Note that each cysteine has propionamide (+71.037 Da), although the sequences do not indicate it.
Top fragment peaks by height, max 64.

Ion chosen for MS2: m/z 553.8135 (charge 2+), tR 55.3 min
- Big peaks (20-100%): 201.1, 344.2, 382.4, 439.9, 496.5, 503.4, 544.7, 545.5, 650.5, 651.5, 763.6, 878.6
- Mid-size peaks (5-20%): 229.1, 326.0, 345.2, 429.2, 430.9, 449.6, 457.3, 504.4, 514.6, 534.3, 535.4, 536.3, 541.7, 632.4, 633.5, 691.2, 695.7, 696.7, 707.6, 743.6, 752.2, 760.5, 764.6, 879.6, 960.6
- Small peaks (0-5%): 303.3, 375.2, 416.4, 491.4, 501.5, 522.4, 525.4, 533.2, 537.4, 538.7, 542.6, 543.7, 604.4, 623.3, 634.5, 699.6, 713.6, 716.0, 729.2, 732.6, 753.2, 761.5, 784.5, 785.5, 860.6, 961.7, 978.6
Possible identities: {"DLDIFSLRK": "99%"}
Modifications: none
Calculated mass: 1105.6132 Da
Explained intensity: 69%
Residues whose order the peaks leave open: none
Assignments:
201.1: a2
229.1: b2
303.3: y2
344.2: b3
382.4: y6++
416.4: y3
439.9: y7++
457.3: b4
496.5: y8++
503.4: y4
504.4: y4 isotope
544.7: prec-H2O++
604.4: b5
632.4: y5-H2O
650.5: y5
651.5: y5 isotope
763.6: y6
764.6: y6 isotope
860.6: y7-H2O
878.6: y7
879.6: y7 isotope
960.6: b8
961.7: b8 isotope

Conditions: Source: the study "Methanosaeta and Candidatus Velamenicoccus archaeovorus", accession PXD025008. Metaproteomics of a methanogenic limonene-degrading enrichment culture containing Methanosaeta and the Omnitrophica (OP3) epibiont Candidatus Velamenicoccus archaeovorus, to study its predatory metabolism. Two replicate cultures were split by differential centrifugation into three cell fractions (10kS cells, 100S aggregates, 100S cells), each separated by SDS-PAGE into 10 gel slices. Sample conditions: run type: fraction series; organism: Methanosaeta and Candidatus Velamenicoccus archaeovorus (enrichment culture); material: cells; medium: methanogenic medium with limonene as carbon source; fraction: gel slice 10. The peptides result from digestion with trypsin. Instrument: LTQ Orbitrap Velos, CID. The fragment scans are low resolution (about ±0.5 m/z).